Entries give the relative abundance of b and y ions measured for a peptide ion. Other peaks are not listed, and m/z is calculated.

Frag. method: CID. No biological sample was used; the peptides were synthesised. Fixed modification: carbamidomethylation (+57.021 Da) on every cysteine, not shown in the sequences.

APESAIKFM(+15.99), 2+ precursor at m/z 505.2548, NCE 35
169.097 90 (b2)
277.654 20 (y4(2+))
298.140 130 (b3)
313.122 150 (y2)
356.689 50 (y6(2+))
385.172 120 (b4)
421.210 50 (y7(2+))
422.732 20 (b8(2+))
441.217 280 (y3)
456.209 190 (b5)
469.736 1000 (y8(2+))
554.301 490 (y4)
569.293 110 (b6)
625.338 290 (y5)
697.388 30 (b7)
712.370 360 (y6)
841.412 240 (y7)
844.456 40 (b8)

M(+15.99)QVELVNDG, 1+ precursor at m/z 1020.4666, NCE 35
375.170 90 (b3)
404.178 10 (y4)
504.212 170 (b4)
517.262 30 (y5)
617.296 350 (b5)
646.304 130 (y6)
716.365 1000 (b6)
745.373 100 (y7)
830.408 260 (b7)
873.431 20 (y8)
945.435 650 (b8)

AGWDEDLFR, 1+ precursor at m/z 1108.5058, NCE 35
430.172 20 (b4)
435.271 710 (y3)
550.298 250 (y4)
559.215 20 (b5)
674.242 50 (b6)
679.341 1000 (y5)
787.326 70 (b7)
794.368 90 (y6)
934.394 70 (b8)
980.447 190 (y7)
1037.469 20 (y8)

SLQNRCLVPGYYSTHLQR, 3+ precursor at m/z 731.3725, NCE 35
277.164 35 (y4(2+))
300.167 12 (b5(2+))
303.178 58 (y2)
327.688 47 (y5(2+))
329.182 47 (b3)
371.204 58 (y6(2+))
380.182 23 (b6(2+))
416.262 58 (y3)
436.724 81 (b7(2+))
443.225 35 (b4)
452.735 93 (y7(2+))
486.258 209 (b8(2+))
534.785 81 (b9(2+))
553.320 163 (y4)
563.295 81 (b10(2+))
599.326 151 (b5)
611.304 1000 (y10(2+))
644.827 81 (b11(2+))
654.368 221 (y5)
660.838 198 (y11(2+))
717.380 896 (y12(2+))
741.400 209 (y6)
759.357 70 (b6)
769.875 35 (b13(2+))
797.396 35 (y13(2+))
820.398 47 (b14(2+))
872.441 163 (b7)
875.446 47 (y14(2+))
888.928 70 (b15(2+))
904.464 186 (y7)
932.468 81 (y15(2+))
945.470 128 (b16(2+))
971.509 918 (b8)
996.497 81 (y16(2+))
1009.499 93 (b17(2+))
1053.039 12 (y17(2+))
1067.527 81 (y8)
1068.562 35 (b9)
1124.548 93 (y9)
1125.583 70 (b10)
1221.601 523 (y10)
1288.647 35 (b11)